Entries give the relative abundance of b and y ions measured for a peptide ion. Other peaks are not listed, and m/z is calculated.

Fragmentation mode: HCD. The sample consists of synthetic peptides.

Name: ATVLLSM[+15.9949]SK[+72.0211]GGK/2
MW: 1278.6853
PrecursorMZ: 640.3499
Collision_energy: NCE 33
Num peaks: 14
147.113 191 y1
173.092 197 b2
204.134 32 y2
261.156 194 y3
272.160 363 b3
385.245 271 b4
391.689 40 y7(2+)
461.272 145 y4
548.304 183 y5
695.339 133 y6
782.371 999 y7
895.455 814 y8
1008.539 512 y9
1107.608 120 y10

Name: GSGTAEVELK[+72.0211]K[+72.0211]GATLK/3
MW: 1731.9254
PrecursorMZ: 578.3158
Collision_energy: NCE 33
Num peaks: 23
145.061 187 b2
147.113 384 y1
202.082 24 b3
260.197 175 y2
303.130 58 b4
345.213 113 y6(2+)
361.245 226 y3
374.167 39 b5
432.282 98 y4
445.271 183 y7(2+)
489.303 978 y5
501.813 120 y8(2+)
503.210 75 b6
602.278 54 b7
615.869 32 y10(2+)
689.419 999 y6
731.321 91 b8
844.405 68 b9
889.535 488 y7
1002.619 295 y8
1044.521 35 b10
1131.662 220 y9
1230.730 67 y10

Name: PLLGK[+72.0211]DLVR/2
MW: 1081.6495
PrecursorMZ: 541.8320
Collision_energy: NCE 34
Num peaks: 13
175.119 169 y1
211.144 451 b2
274.187 22 y2
324.228 38 b3
381.250 15 b4
387.271 97 y3
436.764 19 y7(2+)
502.298 62 y4
696.393 16 b6
702.414 52 y5
759.436 595 y6
872.520 999 y7
985.604 376 y8

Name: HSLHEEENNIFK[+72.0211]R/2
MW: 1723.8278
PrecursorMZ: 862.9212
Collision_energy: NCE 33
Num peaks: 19
175.119 393 y1
225.098 612 b2
338.182 323 b3
375.235 77 y2
475.241 96 b4
522.303 104 y3
602.273 88 b10(2+)
604.284 115 b5
635.388 67 y4
694.334 376 y10(2+)
749.430 86 y5
750.876 145 y11(2+)
794.392 187 y12(2+)
992.516 220 y7
1121.559 615 y8
1250.601 758 y9
1387.660 999 y10
1500.744 421 y11
1587.776 152 y12

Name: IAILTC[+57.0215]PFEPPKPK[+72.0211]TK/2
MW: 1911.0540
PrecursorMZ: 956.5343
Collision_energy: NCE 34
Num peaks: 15
147.113 50 y1
185.128 280 b2
248.160 22 y2
298.213 292 b3
411.297 44 b4
448.277 22 y3
512.344 35 b5
545.329 395 y4
620.850 45 y10(2+)
673.424 32 y5
770.477 82 y6
867.530 999 y7
996.572 45 y8
1143.641 54 y9
1240.694 500 y10

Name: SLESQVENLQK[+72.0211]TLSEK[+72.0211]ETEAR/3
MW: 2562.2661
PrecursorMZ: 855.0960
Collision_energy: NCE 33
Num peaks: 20
175.119 276 y1
201.123 529 b2
246.156 169 y2
330.166 188 b3
375.199 77 y3
403.206 46 y6(2+)
417.198 68 b4
476.246 203 y4
545.257 74 b5
605.289 290 y5
644.325 120 b6
773.368 80 b7
805.405 235 y6
887.411 43 b8
934.448 254 y7
1000.495 109 b9
1021.480 999 y8
1134.564 315 y9
1235.611 492 y10
1435.728 201 y11

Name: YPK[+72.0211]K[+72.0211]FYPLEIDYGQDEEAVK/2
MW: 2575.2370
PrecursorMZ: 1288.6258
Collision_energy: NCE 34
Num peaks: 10
147.113 244 y1
261.123 142 b2
461.239 999 b3
575.304 176 y5
661.356 561 b4
808.424 308 b5
875.411 204 y8
971.487 338 b6
1038.474 423 y9
1605.764 625 y14

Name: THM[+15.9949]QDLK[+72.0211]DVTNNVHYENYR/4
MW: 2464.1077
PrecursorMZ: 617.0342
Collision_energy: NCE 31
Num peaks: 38
175.119 344 y1
239.114 166 b2
315.121 140 b5(2+)
338.182 75 y2
386.149 212 b3
441.199 228 y6(2+)
452.225 189 y3
471.721 64 b7(2+)
490.733 32 y7(2+)
514.208 125 b4
529.235 60 b8(2+)
547.754 72 y8(2+)
574.602 25 b14(3+)
575.273 115 y13(3+)
578.769 17 b9(2+)
581.268 186 y4
604.776 177 y9(2+)
628.956 18 b15(3+)
629.235 437 b5
629.293 17 b10(2+)
655.300 652 y10(2+)
704.834 232 y11(2+)
742.319 523 b6
743.336 151 b12(2+)
744.331 338 y5
762.347 999 y12(2+)
861.399 18 b14(2+)
862.405 180 y13(2+)
881.390 573 y6
942.435 3 b7
976.461 5 y15(2+)
980.458 104 y7
1057.462 49 b8
1094.501 109 y8
1208.544 111 y9
1309.592 24 y10
1408.660 16 y11
1523.687 4 y12

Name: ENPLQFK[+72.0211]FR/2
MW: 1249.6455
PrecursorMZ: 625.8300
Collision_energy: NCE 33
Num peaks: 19
175.119 189 y1
244.093 205 b2
322.187 119 y2
335.190 3 y4(2+)
341.146 41 b3
399.219 12 y5(2+)
454.230 16 b4
455.761 8 y6(2+)
465.240 6 b7(2+)
504.287 275 y7(2+)
522.303 201 y3
561.309 3 y8(2+)
582.288 6 b5
669.372 671 y4
729.357 5 b6
797.430 999 y5
910.515 375 y6
1007.567 711 y7
1121.610 5 y8

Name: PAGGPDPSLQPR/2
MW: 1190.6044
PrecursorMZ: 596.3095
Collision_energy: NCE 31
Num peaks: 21
169.097 432 b2
175.119 151 y1
226.119 198 b3
272.172 168 y2
283.140 227 b4
349.203 60 y6(2+)
400.230 86 y3
455.243 47 y8(2+)
483.754 45 y9(2+)
495.220 240 b6
512.265 39 y10(2+)
513.314 26 y4
547.783 12 y11(2+)
600.346 41 y5
697.399 999 y6
792.389 38 b9
812.426 48 y7
909.479 162 y8
966.500 110 y9
1023.522 397 y10
1094.559 249 y11